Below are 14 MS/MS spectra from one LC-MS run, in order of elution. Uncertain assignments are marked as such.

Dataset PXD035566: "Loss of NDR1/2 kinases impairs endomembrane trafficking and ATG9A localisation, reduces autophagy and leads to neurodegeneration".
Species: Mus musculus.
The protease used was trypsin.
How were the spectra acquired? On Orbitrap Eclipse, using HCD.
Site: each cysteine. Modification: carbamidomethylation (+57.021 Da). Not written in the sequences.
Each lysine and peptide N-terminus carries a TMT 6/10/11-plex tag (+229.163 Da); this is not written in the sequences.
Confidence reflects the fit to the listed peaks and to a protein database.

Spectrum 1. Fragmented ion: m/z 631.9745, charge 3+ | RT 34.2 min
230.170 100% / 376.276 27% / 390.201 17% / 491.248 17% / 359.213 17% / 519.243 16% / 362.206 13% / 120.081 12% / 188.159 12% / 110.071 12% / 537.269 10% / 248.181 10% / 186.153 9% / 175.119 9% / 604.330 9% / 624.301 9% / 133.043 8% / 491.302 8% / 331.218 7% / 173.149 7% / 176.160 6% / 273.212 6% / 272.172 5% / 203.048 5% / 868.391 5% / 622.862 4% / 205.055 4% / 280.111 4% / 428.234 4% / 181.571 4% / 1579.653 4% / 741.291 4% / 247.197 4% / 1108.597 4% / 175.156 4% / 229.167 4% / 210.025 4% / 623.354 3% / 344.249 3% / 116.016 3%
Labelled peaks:
ion	m/z
y1	376.276
y2	491.302
b1	390.201
b2	537.269
b3	624.301
a1	362.206
F immonium	120.081
C(cam) immonium	133.043
tag ion	230.170
ID: CFSCSSASERDK with an M+2 precursor
Probability correct: 99%
Calculated mass: 1890.8970 Da | Explained intensity: 50% | Measured neutral mass: 1892.902 Da (M+2 peak) | Stretches of unproven order: C4-R10

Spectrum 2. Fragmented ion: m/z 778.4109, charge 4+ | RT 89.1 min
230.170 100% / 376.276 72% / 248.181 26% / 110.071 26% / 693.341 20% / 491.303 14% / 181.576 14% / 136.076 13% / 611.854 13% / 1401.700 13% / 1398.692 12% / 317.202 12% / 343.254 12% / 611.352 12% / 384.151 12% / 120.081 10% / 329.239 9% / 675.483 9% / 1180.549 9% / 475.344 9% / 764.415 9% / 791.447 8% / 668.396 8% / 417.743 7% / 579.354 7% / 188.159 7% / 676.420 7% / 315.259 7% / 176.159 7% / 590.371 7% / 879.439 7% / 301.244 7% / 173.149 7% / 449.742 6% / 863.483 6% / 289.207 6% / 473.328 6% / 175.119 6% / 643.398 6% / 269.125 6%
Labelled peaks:
ion	m/z
y1	376.276
y2	475.344
y4	676.420
y5	791.447
b1	343.254
b5 2+	449.742
b8 2+	611.352
a1	315.259
int PGN	269.125
int PGND	384.151
H immonium	110.071
tag ion	230.170
b8 2+ iso1	611.854
ID: LM[Oxidation]RHDPLLIPGNDQIDNMDSNVK with an M+1 precursor
Probability correct: 85%
Calculated mass: 3108.6102 Da | Explained intensity: 52% | Measured neutral mass: 3109.614 Da (M+1 peak) | Stretches of unproven order: M2-D5, P6-L8, I9-M18, S20-N21

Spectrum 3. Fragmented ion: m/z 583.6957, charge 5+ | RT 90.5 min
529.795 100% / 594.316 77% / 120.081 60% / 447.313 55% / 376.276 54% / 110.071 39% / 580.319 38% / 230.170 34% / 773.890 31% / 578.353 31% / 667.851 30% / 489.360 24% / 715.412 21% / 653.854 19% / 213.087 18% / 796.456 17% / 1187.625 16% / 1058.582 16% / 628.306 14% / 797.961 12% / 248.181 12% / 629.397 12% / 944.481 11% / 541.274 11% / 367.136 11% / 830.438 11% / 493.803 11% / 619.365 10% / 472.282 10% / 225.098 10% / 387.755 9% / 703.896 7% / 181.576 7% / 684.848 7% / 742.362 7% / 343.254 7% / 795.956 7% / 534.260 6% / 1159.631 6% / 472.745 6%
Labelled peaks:
ion	m/z
y1	376.276
y2	447.313
y3	578.353
y4	715.412
y5	830.438
y6	944.481
y6 2+	472.745
y7 2+	541.274
y9 2+	628.306
y10 2+	684.848
y11 2+	742.362
b1	343.254
b6 2+	472.282
b7	1058.582
b7 2+	529.795
b8	1187.625
b8 2+	594.316
b9 2+	667.851
b11 2+	773.890
b3-NH3	629.397
a8	1159.631
int PD	213.087
int SH	225.098
int HNN[Deamidated]	367.136
H immonium	110.071
F immonium	120.081
tag ion	230.170
ID: LRFPAEDEFPDLSSHNN[Deamidated]HMAK
Probability correct: 85%
Next best: LRFPAEDEFPDLSSHN[Deamidated]NHMAK - 15%
The doubt is over which residue is modified.
Calculated mass: 2913.4485 Da | Explained intensity: 80% | Measured neutral mass: 2913.442 Da | Stretches of unproven order: R2-E6

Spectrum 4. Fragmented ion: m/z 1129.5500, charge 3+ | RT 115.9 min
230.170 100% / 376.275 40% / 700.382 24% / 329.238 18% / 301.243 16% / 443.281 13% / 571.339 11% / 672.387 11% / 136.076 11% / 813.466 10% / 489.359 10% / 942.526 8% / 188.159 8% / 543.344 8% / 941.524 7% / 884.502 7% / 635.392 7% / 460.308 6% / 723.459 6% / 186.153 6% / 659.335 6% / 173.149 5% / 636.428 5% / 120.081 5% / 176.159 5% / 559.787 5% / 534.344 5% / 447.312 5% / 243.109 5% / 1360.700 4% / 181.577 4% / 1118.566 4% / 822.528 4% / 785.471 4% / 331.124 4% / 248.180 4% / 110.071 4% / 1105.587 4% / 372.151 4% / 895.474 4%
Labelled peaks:
ion	m/z
y1	376.275
y2	447.312
y3	534.344
y4	635.392
y6	895.474
b7-CH4SO	1118.566
F immonium	120.081
Y immonium	136.076
tag ion	230.170
ID: RM[Oxidation]VEYEEAQAYADDNSLLFMETSAK with an M+1 precursor
Probability correct: 55%
Measured neutral mass: 3385.628 Da (M+1 peak)

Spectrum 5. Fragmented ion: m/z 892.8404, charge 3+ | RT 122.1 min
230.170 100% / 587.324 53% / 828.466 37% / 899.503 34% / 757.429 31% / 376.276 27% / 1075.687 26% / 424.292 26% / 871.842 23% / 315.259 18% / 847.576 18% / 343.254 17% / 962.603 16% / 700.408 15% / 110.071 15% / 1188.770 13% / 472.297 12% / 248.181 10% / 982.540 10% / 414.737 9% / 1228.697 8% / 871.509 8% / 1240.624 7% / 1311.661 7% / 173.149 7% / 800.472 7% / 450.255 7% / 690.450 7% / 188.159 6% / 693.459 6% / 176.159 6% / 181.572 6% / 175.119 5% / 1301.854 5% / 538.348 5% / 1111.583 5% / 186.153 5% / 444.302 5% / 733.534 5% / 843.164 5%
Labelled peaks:
ion	m/z
y1	376.276
y2	733.534
b1	343.254
a1	315.259
H immonium	110.071
tag ion	230.170
ID: IQSDLTSHEISLEEMKK with an M+1 precursor
Probability correct: 70%
Measured neutral mass: 2675.499 Da (M+1 peak)

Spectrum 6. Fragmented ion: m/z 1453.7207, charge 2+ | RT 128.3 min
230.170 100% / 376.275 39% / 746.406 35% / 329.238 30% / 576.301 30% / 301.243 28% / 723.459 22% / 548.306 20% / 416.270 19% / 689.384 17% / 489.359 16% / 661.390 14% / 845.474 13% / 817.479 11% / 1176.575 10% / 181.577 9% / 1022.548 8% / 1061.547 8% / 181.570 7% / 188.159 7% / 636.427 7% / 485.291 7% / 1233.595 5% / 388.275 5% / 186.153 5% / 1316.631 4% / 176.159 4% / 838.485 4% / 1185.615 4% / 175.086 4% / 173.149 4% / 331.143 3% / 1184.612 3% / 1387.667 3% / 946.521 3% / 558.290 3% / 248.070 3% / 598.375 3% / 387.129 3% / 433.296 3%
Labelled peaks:
ion	m/z
y1	376.275
y2	489.359
y3	636.427
y4	723.459
y5	838.485
y8	1184.612
b1	329.238
b2	416.270
b3	576.301
b4	689.384
b5	746.406
b6	845.474
b7	946.521
b8	1061.547
b9	1176.575
b10	1233.595
y6-H2O	1022.548
b3-H2O	558.290
b11-CH4SO	1316.631
b12-CH4SO	1387.667
a1	301.243
a2	388.275
a3	548.306
a4	661.390
a6	817.479
int SC	248.070
int CLG	331.143
tag ion	230.170
y8 iso1	1185.615
ID: VSCLGVTDDGM[Oxidation]AVATGSW[Oxidation]DSFLK
Probability correct: 70%
Measured neutral mass: 2905.427 Da

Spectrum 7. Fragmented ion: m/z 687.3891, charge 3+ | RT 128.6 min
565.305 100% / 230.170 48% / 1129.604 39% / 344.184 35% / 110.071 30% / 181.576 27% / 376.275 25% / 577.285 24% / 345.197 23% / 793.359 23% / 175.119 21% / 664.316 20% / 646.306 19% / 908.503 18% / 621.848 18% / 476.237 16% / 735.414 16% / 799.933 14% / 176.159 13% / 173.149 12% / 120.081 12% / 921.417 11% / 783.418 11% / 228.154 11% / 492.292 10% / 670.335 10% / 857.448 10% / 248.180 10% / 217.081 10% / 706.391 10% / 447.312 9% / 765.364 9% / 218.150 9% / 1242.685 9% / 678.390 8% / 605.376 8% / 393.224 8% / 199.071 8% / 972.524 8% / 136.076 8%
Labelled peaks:
ion	m/z
y1	175.119
y3	393.224
y4	492.292
b9 2+	706.391
F immonium	120.081
tag ion	230.170
ID: EKM[Oxidation]GFGSISRVFAR with an M+1 precursor
Probability correct: 85%
Calculated mass: 2058.1450 Da | Explained intensity: 15% | Measured neutral mass: 2059.145 Da (M+1 peak) | Stretches of unproven order: E1-S9, F12-A13

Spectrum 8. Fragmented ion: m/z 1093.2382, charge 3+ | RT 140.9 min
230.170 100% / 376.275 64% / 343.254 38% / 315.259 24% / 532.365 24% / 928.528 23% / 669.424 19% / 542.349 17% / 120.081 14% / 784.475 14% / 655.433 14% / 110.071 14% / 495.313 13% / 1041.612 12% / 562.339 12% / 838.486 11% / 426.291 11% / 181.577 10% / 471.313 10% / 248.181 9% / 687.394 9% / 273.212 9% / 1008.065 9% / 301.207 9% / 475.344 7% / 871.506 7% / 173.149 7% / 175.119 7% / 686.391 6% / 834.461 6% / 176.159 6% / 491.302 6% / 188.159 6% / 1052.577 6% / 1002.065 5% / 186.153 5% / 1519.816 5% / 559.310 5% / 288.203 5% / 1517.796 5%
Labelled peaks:
ion	m/z
y1	376.275
y2	475.344
y3	532.365
y4	669.424
b1	343.254
b2	471.313
b3	542.349
b4	655.433
b5	784.475
b6	871.506
b7	928.528
b8	1041.612
a1	315.259
H immonium	110.071
F immonium	120.081
tag ion	230.170
ID: LQALESGLCSAFLTTQEEDGQVHGVK with an M+2 precursor
Probability correct: 90%
Calculated mass: 3274.6909 Da | Explained intensity: 69% | Measured neutral mass: 3276.693 Da (M+2 peak) | Stretches of unproven order: C9-V22

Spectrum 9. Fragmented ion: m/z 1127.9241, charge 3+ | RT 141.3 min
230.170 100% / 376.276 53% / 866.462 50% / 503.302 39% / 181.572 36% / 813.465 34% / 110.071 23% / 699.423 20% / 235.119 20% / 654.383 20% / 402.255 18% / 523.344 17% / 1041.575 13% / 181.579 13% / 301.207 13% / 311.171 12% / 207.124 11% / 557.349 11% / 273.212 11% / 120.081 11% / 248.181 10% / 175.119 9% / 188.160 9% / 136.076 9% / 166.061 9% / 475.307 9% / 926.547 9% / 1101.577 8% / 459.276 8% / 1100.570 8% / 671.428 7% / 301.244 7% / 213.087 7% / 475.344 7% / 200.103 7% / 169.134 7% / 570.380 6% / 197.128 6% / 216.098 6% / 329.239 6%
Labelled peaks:
ion	m/z
y1	376.276
y2	523.344
y3	654.383
y5	866.462
y7	1100.570
b1	301.207
b2	402.255
b3	503.302
b5	699.423
b6	813.465
b7	926.547
b8	1041.575
a1	273.212
a3	475.307
a5	671.428
int PV-CO	169.134
int PV	197.128
int QA	200.103
int PH-CO	207.124
int PD	213.087
int SQ	216.098
int PH	235.119
int PVN	311.171
H immonium	110.071
F immonium	120.081
tag ion	230.170
y7 iso1	1101.577
ID: ATTPVNIDSQAQLADDILNAPHPDMFK with an M+1 precursor
Probability correct: 90%
Calculated mass: 3379.7488 Da | Explained intensity: 79% | Measured neutral mass: 3380.750 Da (M+1 peak) | Stretches of unproven order: P4-V5, S9-A20, P21-H22, P23-D24

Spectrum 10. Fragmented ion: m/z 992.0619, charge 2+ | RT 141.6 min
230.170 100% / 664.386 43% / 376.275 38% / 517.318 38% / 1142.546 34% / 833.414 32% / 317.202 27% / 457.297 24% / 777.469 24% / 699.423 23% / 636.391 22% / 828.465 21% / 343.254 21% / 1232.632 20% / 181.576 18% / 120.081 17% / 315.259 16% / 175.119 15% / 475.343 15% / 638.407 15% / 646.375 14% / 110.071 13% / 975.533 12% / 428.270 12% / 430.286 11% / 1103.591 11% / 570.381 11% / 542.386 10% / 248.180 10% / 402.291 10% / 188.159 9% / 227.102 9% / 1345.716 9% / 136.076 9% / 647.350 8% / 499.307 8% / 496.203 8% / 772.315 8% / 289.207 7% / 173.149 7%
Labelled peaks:
ion	m/z
y1	376.275
y2	475.343
y3	638.407
b1	343.254
b2	457.297
b3	570.381
b4	699.423
b5	828.465
b6	975.533
b7	1103.591
b8	1232.632
b9	1345.716
a1	315.259
a3	542.386
F immonium	120.081
Y immonium	136.076
tag ion	230.170
ID: LNLEEFQQ[Deamidated]LYVK
Probability correct: 95%
Calculated mass: 1982.1130 Da | Explained intensity: 49% | Measured neutral mass: 1982.109 Da | Stretches of unproven order: none

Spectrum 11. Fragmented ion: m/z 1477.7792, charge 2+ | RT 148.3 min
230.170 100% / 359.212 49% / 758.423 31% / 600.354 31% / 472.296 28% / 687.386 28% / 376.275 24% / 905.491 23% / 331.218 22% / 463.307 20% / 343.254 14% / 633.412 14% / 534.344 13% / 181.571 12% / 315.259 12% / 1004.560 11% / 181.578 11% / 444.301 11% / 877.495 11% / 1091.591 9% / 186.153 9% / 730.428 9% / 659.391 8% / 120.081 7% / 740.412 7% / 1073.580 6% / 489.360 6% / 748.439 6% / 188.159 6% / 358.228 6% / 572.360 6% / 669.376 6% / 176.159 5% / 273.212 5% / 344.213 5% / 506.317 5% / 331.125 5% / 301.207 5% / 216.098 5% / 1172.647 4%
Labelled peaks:
ion	m/z
y1	376.275
y2	463.307
y3	534.344
y4	633.412
y5	748.439
b1	359.212
b2	472.296
b3	600.354
b4	687.386
b5	758.423
b6	905.491
b7	1004.560
b8	1091.591
y5-H2O	730.428
b4-H2O	669.376
b5-H2O	740.412
b8-H2O	1073.580
b9-H2O	1172.647
a1	331.218
a2	444.301
a3	572.360
a4	659.391
a6	877.495
int QS	216.098
int SEN	331.125
F immonium	120.081
tag ion	230.170
ID: EIQSAFVSVLSENDELSQDVASK with an M+1 precursor
Probability correct: 98%
Calculated mass: 2952.5334 Da | Explained intensity: 83% | Measured neutral mass: 2953.544 Da (M+1 peak) | Stretches of unproven order: V9-Q18

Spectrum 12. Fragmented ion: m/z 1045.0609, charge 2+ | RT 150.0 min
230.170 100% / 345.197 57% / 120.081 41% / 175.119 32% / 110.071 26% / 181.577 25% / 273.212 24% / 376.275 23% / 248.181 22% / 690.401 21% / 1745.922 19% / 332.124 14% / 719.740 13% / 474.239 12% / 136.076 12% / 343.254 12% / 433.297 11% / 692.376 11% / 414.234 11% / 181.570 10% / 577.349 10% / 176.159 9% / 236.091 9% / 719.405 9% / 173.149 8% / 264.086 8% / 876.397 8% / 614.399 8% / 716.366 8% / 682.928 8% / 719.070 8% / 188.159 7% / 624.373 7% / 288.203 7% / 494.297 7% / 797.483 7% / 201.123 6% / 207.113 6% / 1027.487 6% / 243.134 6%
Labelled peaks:
ion	m/z
y1	175.119
y2	288.203
b1	345.197
b2	474.239
b4	716.366
b5	876.397
tag ion	230.170
ID: N[Deamidated]ELECVTNISLANIIR
Probability correct: 90%
Calculated mass: 2088.1088 Da | Explained intensity: 34% | Measured neutral mass: 2088.107 Da | Stretches of unproven order: L3-E4, V6-I14

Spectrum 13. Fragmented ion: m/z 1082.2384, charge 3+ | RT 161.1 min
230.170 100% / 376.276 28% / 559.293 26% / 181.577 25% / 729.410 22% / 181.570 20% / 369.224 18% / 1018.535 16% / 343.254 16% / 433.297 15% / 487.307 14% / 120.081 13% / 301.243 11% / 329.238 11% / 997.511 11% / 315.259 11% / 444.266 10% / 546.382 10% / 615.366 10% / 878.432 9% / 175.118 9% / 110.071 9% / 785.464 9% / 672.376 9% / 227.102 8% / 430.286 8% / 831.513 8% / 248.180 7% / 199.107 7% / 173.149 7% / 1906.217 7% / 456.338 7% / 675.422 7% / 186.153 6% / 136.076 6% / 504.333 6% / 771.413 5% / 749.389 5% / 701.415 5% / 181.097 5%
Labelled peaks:
ion	m/z
y1	376.276
y2	433.297
y3	546.382
y4	675.422
b1	329.238
b2	444.266
b3	559.293
b4	672.376
b5	785.464
a1	301.243
Y immonium	136.076
tag ion	230.170
ID: VDDLLESYMGIRDTELAATM[Oxidation]VELGK with an M+1 precursor
Probability correct: 55%
Next best: VDDLLESYM[Oxidation]GIRDTELAATMVELGK with an M+1 precursor - 35%
The doubt is over which residue is modified.
Measured neutral mass: 3243.693 Da (M+1 peak)

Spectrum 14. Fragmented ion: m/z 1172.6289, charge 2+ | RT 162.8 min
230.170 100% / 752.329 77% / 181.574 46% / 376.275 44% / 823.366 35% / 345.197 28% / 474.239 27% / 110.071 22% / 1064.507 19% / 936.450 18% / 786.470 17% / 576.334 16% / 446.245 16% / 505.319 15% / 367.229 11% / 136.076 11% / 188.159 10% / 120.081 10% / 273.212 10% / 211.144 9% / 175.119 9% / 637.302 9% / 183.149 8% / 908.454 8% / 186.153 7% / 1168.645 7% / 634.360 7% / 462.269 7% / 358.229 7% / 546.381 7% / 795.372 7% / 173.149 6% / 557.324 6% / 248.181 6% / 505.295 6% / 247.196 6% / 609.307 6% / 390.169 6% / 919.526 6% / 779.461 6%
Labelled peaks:
ion	m/z
y1	376.275
y2	505.319
y3	634.360
y6	919.526
b1	345.197
b2	474.239
b3	637.302
b4	752.329
b5	823.366
b6	936.450
b7	1064.507
a2	446.245
a3	609.307
a5	795.372
a6	908.454
F immonium	120.081
Y immonium	136.076
tag ion	230.170
ID: DEYDALQITFTALEEK
Probability correct: 90%
Calculated mass: 2343.2252 Da | Explained intensity: 65% | Measured neutral mass: 2343.243 Da | Stretches of unproven order: I8-F10, T11-L13